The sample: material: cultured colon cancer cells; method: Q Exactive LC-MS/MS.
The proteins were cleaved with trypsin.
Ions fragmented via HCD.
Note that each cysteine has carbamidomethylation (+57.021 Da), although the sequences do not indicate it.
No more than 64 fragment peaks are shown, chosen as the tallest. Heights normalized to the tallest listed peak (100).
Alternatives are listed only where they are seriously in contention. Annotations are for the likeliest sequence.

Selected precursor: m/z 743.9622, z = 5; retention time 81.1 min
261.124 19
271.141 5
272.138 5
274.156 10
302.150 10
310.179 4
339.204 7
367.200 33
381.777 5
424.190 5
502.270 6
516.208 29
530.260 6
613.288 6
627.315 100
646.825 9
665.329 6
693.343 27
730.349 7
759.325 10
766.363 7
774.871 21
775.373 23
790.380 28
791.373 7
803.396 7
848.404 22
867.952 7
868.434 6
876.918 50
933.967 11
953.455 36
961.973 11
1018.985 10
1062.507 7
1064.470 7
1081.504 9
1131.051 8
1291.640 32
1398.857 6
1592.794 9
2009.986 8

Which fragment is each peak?
367.200 y3; 530.260 y4; 627.315 y5; 790.380 y6; 953.455 y7; 1081.504 y8; 1291.640 y10; 1592.794 y13; 272.138 b2; 516.208 b4; 759.325 b6; 693.343 b12²⁺; 774.871 b13²⁺; 848.404 b14²⁺; 876.918 b15²⁺; 961.973 b17²⁺; 1018.985 b18²⁺; 1062.507 b19²⁺; 1064.470 y8-NH3; 766.363 b13-NH3²⁺; 261.124 YP internal; 271.141 VGN internal; 302.150 PGF internal; 339.204 PLQ internal; 424.190 YYP internal; 502.270 PLQY internal; 665.329 PLQYY internal; 775.373 b13²⁺ 13C

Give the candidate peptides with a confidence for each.
1. RDEDKDKVGNVEYFGLGNSPGFPLQYYPYYGK (99%)

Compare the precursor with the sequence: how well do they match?
Referenced to the computed m/z of 743.9599, the error is +3.1 ppm.

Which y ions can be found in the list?
y3, y4, y5, y6, y7, y8, y10 and y13.

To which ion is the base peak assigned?
At m/z 627.315 the ion is y5, which denotes the last 5 residues (PYYGK), charge 1+.